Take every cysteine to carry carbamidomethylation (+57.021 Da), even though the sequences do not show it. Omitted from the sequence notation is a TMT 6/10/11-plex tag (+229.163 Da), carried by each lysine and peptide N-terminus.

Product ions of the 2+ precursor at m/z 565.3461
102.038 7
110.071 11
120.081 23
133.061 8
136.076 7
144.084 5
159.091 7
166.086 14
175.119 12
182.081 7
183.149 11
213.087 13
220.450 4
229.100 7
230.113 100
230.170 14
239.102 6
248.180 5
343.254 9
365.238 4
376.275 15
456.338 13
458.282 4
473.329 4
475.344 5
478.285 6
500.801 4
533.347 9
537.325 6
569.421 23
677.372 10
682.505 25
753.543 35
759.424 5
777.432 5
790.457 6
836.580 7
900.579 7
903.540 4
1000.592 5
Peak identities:
| m/z | ion |
|---|---|
| 133.061 | y1 |
| 230.113 | y2 |
| 343.254 | b1 |
| 456.338 | b2 |
| 569.421 | b3 |
| 682.505 | b4 |
| 753.543 | b5 |
| 900.579 | b6 |
| 213.087 | y2-NH3 |
| 836.580 | b6-CH4SO |
| 533.347 | parent-CH4SO 2+ |
| 230.170 | cleaved tag |
Peptide: LLILAM[+15.9949]PN (very high)
Molecular formula: C49[13C]4H93N10[15N]O13S
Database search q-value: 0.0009
Cleavage: one end was not made by the enzyme

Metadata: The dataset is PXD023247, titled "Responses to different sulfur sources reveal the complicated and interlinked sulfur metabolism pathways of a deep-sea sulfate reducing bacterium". The sample was taken from Oceanidesulfovibrio marinus. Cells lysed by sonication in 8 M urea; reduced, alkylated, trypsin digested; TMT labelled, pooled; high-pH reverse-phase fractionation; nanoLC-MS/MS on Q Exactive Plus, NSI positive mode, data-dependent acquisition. Experimental condition: run type: fraction series; strain: CS1; material: cells. The enzyme used for digestion was trypsin. These are HCD spectra acquired on Q Exactive Plus.